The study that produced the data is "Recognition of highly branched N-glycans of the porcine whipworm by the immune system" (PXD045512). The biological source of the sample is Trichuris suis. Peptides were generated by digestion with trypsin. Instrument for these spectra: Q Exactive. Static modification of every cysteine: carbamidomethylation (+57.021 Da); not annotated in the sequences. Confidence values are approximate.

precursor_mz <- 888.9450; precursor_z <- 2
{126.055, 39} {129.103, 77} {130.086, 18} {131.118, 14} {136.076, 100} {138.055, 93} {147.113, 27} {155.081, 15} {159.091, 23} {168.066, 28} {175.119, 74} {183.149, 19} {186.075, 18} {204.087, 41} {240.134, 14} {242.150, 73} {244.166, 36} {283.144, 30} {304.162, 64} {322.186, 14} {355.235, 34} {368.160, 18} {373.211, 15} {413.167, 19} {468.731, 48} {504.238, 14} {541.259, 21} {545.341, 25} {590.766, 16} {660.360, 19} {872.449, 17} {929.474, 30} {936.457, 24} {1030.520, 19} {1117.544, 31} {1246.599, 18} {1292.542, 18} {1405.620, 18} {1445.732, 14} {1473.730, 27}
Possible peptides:
#1 IQLLEEDFERAEER | 0.99
Calculated mass: 1775.8690 Da
Precursor mass error: +3.6 ppm
Intensity explained: 36%
Backbone bonds with an ion: 8 of 13
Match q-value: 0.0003
Observed mass: 1775.875 Da
Order taken from the database: I1-Q2, L4-E5, E6-D7, F8-E9, A11-E12
Assigned peaks: 175.12 is y(1), 242.15 is b(2), 304.16 is y(2), 355.24 is b(3), 468.73 is y(7)++, 504.24 is y(4), 590.77 is y(9)++, 936.46 is y(7), 1117.54 is b(9), 1292.54 is y(10)-NH3, 1405.62 is y(11)-NH3, 1445.73 is a(12), 1473.73 is b(12)
Looks chimeric with: FYGYQSTGPDDGVTLR, 2+, precursor 888.42. Ions: 368.16 is b(3), 545.34 is y(5), 872.45 is y(8), 929.47 is y(9), 1030.52 is y(10)